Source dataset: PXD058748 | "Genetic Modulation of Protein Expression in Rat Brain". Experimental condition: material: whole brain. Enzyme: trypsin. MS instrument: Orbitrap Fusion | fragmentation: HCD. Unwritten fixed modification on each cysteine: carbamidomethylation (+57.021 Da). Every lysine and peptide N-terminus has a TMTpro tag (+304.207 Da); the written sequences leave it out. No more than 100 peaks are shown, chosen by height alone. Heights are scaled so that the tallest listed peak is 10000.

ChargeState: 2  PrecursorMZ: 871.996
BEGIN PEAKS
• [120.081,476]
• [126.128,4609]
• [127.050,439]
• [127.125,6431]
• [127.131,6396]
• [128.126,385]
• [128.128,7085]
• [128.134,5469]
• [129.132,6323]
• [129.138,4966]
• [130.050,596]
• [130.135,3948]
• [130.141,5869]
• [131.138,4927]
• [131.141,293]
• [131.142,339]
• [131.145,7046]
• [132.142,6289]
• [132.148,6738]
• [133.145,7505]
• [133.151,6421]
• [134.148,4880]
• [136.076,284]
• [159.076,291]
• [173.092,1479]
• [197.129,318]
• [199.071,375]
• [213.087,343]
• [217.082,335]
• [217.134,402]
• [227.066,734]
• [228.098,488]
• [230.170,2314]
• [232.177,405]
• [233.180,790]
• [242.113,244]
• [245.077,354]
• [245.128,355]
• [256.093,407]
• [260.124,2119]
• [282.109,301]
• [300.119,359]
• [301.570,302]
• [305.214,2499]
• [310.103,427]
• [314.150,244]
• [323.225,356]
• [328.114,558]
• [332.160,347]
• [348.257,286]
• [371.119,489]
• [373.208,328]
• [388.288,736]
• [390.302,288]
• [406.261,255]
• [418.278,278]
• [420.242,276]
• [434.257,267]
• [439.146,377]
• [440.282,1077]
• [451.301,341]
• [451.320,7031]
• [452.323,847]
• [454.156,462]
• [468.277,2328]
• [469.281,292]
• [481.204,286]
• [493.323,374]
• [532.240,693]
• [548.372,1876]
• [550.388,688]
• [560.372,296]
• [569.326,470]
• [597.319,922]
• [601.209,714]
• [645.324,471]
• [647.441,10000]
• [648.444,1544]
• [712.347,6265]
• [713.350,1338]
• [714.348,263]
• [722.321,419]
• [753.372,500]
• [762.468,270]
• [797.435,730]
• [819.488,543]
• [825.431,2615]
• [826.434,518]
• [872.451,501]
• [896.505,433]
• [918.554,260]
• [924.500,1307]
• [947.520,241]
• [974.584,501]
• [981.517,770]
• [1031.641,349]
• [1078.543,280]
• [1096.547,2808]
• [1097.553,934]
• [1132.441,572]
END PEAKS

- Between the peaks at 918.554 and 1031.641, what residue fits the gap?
  The match is leucine or isoleucine (L/I): gap 113.087, residue mass 113.084.

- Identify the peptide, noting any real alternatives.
  1) YEDLVGDPVK | 99%

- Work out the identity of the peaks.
  * 126.128 = tag reporter
* 127.125 = tag reporter
* 127.131 = tag reporter
* 128.126 = tag reporter
* 128.128 = tag reporter
* 128.134 = tag reporter
* 129.132 = tag reporter
* 129.138 = tag reporter
* 130.135 = tag reporter
* 130.141 = tag reporter
* 131.138 = tag reporter
* 131.141 = tag reporter
* 131.142 = tag reporter
* 131.145 = tag reporter
* 132.142 = tag reporter
* 132.148 = tag reporter
* 133.145 = tag reporter
* 133.151 = tag reporter
* 134.148 = tag reporter
* 136.076 = imm(Y)
* 197.129 = internal-PV
* 213.087 = internal-DP
* 217.082 = internal-ED-CO
* 227.066 = internal-ED-H2O
* 245.077 = internal-ED
* 305.214 = tag ion
* 440.282 = a1
* 451.320 = y1
* 452.323 = y1 M+1
* 468.277 = b1
* 469.281 = b1 M+1
* 550.388 = y2
* 569.326 = a2
* 597.319 = b2
* 647.441 = y3
* 648.444 = y3 M+1
* 712.347 = b3
* 713.350 = b3 M+1
* 714.348 = b3 M+2
* 762.468 = y4
* 797.435 = a4
* 819.488 = y5
* 825.431 = b4
* 826.434 = b4 M+1
* 896.505 = a5
* 918.554 = y6
* 924.500 = b5
* 981.517 = b6
* 1031.641 = y7
* 1078.543 = b7-H2O
* 1096.547 = b7
* 1097.553 = b7 M+1

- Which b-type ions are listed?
  b1, b2, b3, b4, b5, b6 and b7.

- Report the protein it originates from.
  Carbohydrate sulfotransferase 2 (rCG_25901, A6I254), residues 595 to 604 (shared; other genes: 1).

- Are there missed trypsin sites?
  None present.

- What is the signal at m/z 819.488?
  m/z 819.488 is due to y5, that is, the last 5 residues (GDPVK), charge 1+.